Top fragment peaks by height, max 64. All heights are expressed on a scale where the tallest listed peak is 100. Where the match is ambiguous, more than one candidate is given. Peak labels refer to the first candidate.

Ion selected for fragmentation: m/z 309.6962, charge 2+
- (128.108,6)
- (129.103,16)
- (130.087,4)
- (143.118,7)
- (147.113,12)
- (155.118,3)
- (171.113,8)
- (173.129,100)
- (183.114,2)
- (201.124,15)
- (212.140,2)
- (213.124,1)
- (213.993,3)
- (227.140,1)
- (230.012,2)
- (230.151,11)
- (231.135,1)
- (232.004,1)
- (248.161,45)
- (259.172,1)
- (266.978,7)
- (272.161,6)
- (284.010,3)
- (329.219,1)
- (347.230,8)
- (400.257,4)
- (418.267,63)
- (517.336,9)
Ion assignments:
y1 +K: 147.11
y2 +T: 248.16
y3 +V: 347.23
y4 +A: 418.27
y5 +V: 517.34
y5^2: 259.17
b2 +TV: 201.12
b3 +A: 272.16
y1-H2O: 129.10
y1-NH3: 130.09
y2-H2O: 230.15
y2-NH3: 231.14
y3-H2O: 329.22
y4-H2O: 400.26
b2-H2O: 183.11
a2: 173.13
int VA-CO: 143.12
int VA: 171.11
Proposed sequence: TVAVTK
Estimated confidence: 0.99
Other possibilities: nothing close
Chemical formula: C27H51N7O9
Theoretical neutral mass: 617.3748 Da
Matched intensity: 91%
Backbone bonds with an ion: 5 of 5
Protein: Beta-glucuronidase (GUSB, P08236)
Order not fixed by the main ion series: none

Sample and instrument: Source organism: Homo sapiens. Peptides were generated by digestion with trypsin. For these spectra the fragmentation method was HCD.